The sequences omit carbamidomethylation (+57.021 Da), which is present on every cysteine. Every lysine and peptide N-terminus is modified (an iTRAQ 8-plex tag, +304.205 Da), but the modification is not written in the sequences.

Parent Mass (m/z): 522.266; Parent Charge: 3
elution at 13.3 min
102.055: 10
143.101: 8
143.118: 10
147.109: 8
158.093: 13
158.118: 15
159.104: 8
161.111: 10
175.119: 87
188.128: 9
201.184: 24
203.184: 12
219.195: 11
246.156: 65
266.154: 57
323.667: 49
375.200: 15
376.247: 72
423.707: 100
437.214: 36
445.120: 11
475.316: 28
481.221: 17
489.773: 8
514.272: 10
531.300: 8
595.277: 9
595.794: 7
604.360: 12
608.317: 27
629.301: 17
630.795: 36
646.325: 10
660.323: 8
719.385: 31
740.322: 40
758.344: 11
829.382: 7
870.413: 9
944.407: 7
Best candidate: AVEDAEDREAR
P(correct): 99%
Mods: only the fixed ones | Chemical formula: C56[13C]7H105N20[15N]O25 | Calculated monoisotopic mass: 1563.7796 Da | Matched intensity: 69% | Bonds covered: 9 of 10 | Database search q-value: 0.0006 | Residues the ladder does not order: A5-E6
Ion assignments:
175.119 y1
246.156 y2
375.200 y3
531.300 y4
266.154 y4(2+)
646.325 y5
323.667 y5(2+)
423.707 y7(2+)
481.221 y8(2+)
595.277 y10(2+)
376.247 b1
475.316 b2
604.360 b3
719.385 b4
660.323 b9(2+)
158.093 y1-17
514.272 y4-17
629.301 y5-17
758.344 y6-17
829.382 y7-17
944.407 y8-17
102.055 E immonium

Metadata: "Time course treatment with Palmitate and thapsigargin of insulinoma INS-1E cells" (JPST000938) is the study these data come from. Taxonomy: Rattus rattus. Conditions of this sample: material: INS-1E insulinoma cells; strain: INS-1E. Protease for the digest: trypsin. Recorded with HCD fragmentation (instrument: LTQ Orbitrap Velos).